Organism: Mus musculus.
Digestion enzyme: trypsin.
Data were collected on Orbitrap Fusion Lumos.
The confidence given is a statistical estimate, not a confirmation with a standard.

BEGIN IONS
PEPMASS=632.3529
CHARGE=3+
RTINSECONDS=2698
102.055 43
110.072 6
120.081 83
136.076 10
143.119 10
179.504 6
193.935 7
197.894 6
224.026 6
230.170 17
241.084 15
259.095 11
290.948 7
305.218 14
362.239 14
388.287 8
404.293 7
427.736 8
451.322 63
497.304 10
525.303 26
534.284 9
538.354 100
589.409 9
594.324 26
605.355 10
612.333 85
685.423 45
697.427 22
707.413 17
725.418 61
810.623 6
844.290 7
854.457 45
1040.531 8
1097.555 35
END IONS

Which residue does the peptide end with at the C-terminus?
Lysine (K).

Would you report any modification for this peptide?
Yes, it is modified: a TMTpro tag on the N-terminus and a TMTpro tag on K12.

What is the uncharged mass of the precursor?
1894.037 Da, which is the difference m/z − 1.00728 multiplied by 3.

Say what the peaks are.
mz,ion
451.322,y1+
538.354,y2+
685.423,y3+
362.239,b1+
525.303,b2+
612.333,b3+
725.418,b4+
854.457,b5+
1040.531,b7+
1097.555,b8+
594.324,b3-H2O+
707.413,b4-H2O+
497.304,a2+
697.427,a4+
241.084,int. EE-H2O
259.095,int. EE
102.055,immonium E
120.081,immonium F
136.076,immonium Y
305.218,whole tag

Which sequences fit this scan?
(tmtpro)-GYSIEEGGLFSK(tmtpro)
Probability: 0.99
Next best: -

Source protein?
AFG1-like ATPase (Afg1l, Q3V384), residues 110 to 121 (other genes whose proteins hold it: 1).